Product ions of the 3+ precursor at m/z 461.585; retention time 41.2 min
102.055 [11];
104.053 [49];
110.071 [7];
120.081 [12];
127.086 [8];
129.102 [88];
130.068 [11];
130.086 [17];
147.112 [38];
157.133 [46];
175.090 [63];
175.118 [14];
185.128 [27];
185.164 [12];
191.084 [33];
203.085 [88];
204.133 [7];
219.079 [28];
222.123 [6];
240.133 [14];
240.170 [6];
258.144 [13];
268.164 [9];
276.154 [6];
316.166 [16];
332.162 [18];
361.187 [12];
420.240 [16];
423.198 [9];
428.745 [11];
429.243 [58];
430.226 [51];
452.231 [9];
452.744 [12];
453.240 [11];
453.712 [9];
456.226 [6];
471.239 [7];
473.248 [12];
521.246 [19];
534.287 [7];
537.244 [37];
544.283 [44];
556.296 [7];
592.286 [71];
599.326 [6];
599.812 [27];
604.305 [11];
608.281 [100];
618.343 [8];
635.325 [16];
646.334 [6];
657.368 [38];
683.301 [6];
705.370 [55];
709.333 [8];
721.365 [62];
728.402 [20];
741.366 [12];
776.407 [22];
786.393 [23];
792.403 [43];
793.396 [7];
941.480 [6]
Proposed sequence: LASGLSLHGNQTGK (prob. 0.99)
PTMs: none | Elemental formula: C58H99N19O20 | Calculated monoisotopic mass: 1381.7314 Da | Explained intensity: 21% | Bond coverage: 8 of 13 | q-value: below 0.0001
Labelled peaks: 147.112 y1, 204.133 y2, 604.305 y6, 741.366 y7, 941.480 y9, 471.239 y9^2, 556.296 y11^2, 599.812 y12^2, 635.325 y13^2, 185.128 b2, 129.102 y1-H2O, 130.086 y1-NH3, 157.133 a2, 110.071 imm. H
Another precursor seems to contribute: M(+15.99)AIANTMR (2+), giving 175.118 y1, 219.079 b2, 332.162 b3, 521.246 y4, 592.286 y5, 705.370 y6, 776.407 y7

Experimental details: Protease used: trypsin. MS2 spectra: HCD, acquired on Orbitrap Exploris 480.